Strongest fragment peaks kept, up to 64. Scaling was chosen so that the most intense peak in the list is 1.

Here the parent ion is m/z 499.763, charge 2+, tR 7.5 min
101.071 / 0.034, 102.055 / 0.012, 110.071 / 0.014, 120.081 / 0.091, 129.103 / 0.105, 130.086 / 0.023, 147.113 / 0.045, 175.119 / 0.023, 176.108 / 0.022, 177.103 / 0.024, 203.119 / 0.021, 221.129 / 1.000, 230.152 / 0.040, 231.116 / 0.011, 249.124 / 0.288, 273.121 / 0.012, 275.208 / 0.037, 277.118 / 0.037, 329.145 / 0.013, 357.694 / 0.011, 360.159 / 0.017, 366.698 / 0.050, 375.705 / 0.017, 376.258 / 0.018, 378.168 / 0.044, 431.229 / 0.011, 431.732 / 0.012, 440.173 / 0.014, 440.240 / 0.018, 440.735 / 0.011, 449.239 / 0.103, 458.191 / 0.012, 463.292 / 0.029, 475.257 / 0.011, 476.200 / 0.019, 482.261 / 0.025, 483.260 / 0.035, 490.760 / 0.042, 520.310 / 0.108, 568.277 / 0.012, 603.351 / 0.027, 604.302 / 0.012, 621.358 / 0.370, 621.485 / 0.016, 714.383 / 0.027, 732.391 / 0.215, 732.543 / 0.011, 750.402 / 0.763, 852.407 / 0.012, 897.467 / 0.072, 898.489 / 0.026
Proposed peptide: TFETGSTKK (confident, 99%)
Mods: none
Molecular formula: C43H71N11O16
Explained intensity: 89%
Bond coverage: 8 of 8
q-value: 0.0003
Measured neutral mass: 997.511 Da
Peptide ends: one end was not made by the enzyme
Annotation: y1 at 147.113, y2 at 275.208, y3 at 376.258, y4 at 463.292, y5 at 520.310, y6 at 621.358, y7 at 750.402, y7++ at 375.705, y8 at 897.467, y8++ at 449.239, b2 at 249.124, b3 at 378.168, b8 at 852.407, y1-H2O at 129.103, y1-NH3 at 130.086, y6-H2O at 603.351, y7-H2O at 732.391, y7-H2O++ at 366.698, b2-H2O at 231.116, b3-H2O at 360.159, a2 at 221.129, precursor-H2O++ at 490.760, int(TK) at 230.152, int(FE) at 277.118, immonium E at 102.055, immonium F at 120.081

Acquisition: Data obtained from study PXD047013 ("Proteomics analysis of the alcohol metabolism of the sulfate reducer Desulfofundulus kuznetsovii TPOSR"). The sample originates from Desulfofundulus sp. TPOSR. Experimental condition: strain: TPOSR (DSM 110707); genome: GCF_011393055.1; material: cells; treatment: lactate (20 mM) as electron donor; time: mid-exponential phase. Proteolysis: trypsin. Precursors were fragmented using HCD; instrument: Orbitrap Exploris 480.